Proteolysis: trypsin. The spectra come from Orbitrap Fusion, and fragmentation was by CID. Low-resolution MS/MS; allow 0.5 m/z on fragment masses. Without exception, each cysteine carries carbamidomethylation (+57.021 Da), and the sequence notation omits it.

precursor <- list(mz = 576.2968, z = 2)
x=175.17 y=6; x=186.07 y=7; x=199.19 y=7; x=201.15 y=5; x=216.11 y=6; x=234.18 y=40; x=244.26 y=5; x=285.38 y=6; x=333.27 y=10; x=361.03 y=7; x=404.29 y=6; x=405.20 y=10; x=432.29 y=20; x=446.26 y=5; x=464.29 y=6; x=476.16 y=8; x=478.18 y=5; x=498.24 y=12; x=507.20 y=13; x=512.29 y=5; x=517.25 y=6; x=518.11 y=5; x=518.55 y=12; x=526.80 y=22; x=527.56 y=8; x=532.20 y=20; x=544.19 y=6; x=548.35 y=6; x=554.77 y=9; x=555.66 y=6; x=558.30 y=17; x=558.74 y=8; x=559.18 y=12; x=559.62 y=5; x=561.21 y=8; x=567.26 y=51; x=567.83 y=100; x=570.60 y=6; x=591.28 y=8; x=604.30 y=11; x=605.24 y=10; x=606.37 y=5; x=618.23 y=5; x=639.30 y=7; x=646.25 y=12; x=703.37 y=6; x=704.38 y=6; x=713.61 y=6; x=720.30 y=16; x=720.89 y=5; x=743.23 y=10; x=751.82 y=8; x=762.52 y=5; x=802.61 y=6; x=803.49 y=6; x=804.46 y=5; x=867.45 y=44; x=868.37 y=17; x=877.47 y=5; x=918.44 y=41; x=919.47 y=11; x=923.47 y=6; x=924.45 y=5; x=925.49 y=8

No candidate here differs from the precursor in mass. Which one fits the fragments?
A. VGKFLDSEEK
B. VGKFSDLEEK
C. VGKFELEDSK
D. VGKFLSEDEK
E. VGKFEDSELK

Answer: C
b and y ion matches: 8 for A, 9 for B, 13 for C, 7 for D and 11 for E.

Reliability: 99%
Fragment matches: 216.11 -> y2-H2O | 234.18 -> y2 | 404.29 -> a4 | 432.29 -> b4 | 478.18 -> y4 | 498.24 -> y8++ | 526.80 -> y9++ | 544.19 -> b5-NH3 | 561.21 -> b5 | 567.26 -> precursor-H2O++ | 591.28 -> y5 | 703.37 -> y6-NH3 | 720.30 -> y6 | 867.45 -> y7 | 868.37 -> y7 13C | 918.44 -> b8 | 919.47 -> b8 13C